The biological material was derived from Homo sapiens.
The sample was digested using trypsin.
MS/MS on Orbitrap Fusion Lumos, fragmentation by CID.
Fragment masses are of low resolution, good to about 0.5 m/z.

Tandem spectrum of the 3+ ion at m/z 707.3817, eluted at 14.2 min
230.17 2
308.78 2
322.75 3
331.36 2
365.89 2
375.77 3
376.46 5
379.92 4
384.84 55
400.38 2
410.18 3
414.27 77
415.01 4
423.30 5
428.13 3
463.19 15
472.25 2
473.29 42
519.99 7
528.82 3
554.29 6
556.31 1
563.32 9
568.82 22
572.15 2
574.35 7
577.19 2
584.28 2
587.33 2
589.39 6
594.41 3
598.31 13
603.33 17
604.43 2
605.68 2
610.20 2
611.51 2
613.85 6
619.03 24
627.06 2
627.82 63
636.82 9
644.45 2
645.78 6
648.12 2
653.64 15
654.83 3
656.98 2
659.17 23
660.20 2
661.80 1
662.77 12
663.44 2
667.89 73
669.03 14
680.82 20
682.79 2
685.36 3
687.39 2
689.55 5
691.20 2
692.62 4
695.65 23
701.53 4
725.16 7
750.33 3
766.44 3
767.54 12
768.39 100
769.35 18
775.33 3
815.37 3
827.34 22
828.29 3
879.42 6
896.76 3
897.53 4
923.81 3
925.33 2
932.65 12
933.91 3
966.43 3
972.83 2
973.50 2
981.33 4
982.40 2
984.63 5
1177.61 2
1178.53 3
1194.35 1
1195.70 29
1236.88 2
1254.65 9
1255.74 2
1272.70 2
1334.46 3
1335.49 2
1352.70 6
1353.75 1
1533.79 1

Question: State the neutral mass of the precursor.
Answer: By the relation M = (m/z − 1.00728) × 3, M is 2119.123 Da.

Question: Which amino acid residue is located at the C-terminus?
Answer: That is lysine (K).

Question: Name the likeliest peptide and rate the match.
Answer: (tmt)-K(tmt)GNS(ph)PNSEPPTPK(tmt)
Match probability: 99%

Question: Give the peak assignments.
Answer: y2 = 473.29, y3 = 574.35, y5 = 768.39, y5++ = 384.84, y6 = 897.53, y7 = 984.63, y9 = 1195.70, y9++ = 598.31, y12++ = 767.54, b1 = 587.33, b2 = 644.45, b2++ = 322.75, b3++ = 379.92, b4 = 925.33, b6++ = 568.82, b8 = 1352.70, b4-H3PO4 = 827.34, b4-H3PO4++ = 414.27, b6-H3PO4++ = 519.99, b7-H3PO4++ = 563.32, b7-H2O++ = 603.33, b8-H3PO4 = 1254.65, b8-H3PO4++ = 627.82, b8-H2O++ = 667.89, b11-H3PO4++ = 775.33, b4++ or b5-H3PO4++ = 463.19, y5 iso1 = 769.35, b4-H3PO4 iso1 = 828.29, b8-H3PO4 iso1 = 1255.74, b8 iso1 = 1353.75

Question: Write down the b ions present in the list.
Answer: b1, b2, b3, b4, b6 and b8.